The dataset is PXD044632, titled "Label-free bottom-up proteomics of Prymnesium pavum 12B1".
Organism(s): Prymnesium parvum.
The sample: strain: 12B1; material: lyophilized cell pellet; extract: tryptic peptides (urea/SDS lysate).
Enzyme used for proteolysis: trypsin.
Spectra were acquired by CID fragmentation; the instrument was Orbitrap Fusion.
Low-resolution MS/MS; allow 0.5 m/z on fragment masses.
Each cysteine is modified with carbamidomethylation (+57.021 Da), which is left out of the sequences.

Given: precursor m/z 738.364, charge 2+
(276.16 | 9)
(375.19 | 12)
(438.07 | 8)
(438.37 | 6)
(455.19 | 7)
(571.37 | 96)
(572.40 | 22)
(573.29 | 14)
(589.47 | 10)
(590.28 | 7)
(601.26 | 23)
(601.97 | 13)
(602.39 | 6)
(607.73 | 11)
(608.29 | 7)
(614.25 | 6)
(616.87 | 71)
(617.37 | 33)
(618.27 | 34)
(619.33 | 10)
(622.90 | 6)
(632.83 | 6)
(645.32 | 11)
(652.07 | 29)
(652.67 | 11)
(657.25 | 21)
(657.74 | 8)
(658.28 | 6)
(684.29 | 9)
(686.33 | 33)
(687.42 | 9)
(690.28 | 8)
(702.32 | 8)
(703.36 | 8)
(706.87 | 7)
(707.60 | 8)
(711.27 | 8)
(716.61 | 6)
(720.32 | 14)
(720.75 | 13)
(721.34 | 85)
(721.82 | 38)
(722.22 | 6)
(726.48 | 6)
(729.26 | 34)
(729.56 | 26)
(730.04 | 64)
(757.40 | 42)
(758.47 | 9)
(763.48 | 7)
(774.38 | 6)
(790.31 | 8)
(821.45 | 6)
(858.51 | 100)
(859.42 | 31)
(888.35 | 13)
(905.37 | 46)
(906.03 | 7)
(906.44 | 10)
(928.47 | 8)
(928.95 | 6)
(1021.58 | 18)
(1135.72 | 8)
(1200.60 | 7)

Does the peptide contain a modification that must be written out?
No reportable modification.

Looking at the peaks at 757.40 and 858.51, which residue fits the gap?
The peaks are 101.11 apart, matching threonine (T) with residue mass 101.05.

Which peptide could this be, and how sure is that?
WGPNYTADPVVTR, very high

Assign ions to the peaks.
858.51 = y8+, 571.37 = y5+, 616.87 = y11++, 905.37 = b8+, 757.40 = y7+, 618.27 = b5+, 729.26 = precursor-H2O++, 686.33 = y6+, 859.42 = y8+ isotope, 601.26 = b5-NH3+, 572.40 = y5+ isotope, 1021.58 = y9+, 888.35 = b8-NH3+, 375.19 = y3+, 645.32 = y12++, 619.33 = b5+ isotope, 758.47 = y7+ isotope, 276.16 = y2+, 687.42 = y6+ isotope, 1135.72 = y10+, 790.31 = b7+, 438.07 = b4-NH3+, 702.32 = b6-NH3+, 455.19 = b4+, 1200.60 = b11+

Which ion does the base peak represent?
The signal at m/z 858.51 corresponds to y8+, namely the last 8 residues (TADPVVTR), charge 1+.

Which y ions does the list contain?
y2, y3, y5, y6, y7, y8, y9, y10, y11 and y12.